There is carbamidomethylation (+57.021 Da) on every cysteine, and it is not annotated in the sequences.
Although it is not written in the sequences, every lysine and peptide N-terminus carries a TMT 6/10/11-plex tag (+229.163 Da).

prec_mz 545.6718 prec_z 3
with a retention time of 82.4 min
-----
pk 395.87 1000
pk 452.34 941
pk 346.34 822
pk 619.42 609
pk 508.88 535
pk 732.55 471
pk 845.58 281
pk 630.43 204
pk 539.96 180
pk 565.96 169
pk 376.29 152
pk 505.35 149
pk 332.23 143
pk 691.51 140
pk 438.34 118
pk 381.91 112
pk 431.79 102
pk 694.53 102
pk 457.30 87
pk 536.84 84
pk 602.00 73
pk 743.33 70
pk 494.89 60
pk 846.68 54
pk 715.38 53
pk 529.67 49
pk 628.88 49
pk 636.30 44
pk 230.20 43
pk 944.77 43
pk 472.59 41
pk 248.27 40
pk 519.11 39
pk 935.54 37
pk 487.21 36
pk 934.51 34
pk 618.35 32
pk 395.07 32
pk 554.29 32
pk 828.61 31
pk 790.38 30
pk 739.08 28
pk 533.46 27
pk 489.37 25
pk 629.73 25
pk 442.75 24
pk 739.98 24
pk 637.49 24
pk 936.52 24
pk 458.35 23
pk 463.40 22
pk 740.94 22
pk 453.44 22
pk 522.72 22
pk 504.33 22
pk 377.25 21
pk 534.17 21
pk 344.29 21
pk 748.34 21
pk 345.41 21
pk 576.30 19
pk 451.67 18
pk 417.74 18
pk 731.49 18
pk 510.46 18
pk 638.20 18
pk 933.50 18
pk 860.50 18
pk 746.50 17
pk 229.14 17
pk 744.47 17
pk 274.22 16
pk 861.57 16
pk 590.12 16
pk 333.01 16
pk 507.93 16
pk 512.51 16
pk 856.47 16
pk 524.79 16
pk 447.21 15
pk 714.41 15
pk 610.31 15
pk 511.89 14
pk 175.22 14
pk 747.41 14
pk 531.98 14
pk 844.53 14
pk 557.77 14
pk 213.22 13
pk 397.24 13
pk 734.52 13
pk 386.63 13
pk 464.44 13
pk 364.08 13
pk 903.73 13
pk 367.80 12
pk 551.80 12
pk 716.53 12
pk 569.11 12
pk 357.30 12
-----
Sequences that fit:
#1 NLPHVIINEK - 99%
Modified residues: only the fixed ones
Chemical formula: C69[13C]8H129N17[15N]2O19
Theoretical neutral mass: 1633.9921 Da
Precursor mass error: +0.9 ppm
Matched intensity: 71%
Backbone bonds with an ion: 8 of 9
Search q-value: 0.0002
Organism: Paratrimastix pyriformis
Identified fragments:
344.29: b1
346.34: b4++
376.29: y1
377.25: y1 iso1
395.87: b5++
452.34: b6++
457.30: b2
458.35: b2 iso1
505.35: y2
508.88: b7++
539.96: p-H2O+++
565.96: b8++
619.42: y3
630.43: b9++
691.51: b4
732.55: y4
845.58: y5
846.68: y5 iso1
944.77: y6

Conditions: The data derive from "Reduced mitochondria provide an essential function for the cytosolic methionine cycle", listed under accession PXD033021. Taxon: Paratrimastix pyriformis. The protease here was trypsin. Run on Orbitrap Fusion, fragmented with CID. Fragment masses are of low resolution, good to about 0.5 m/z.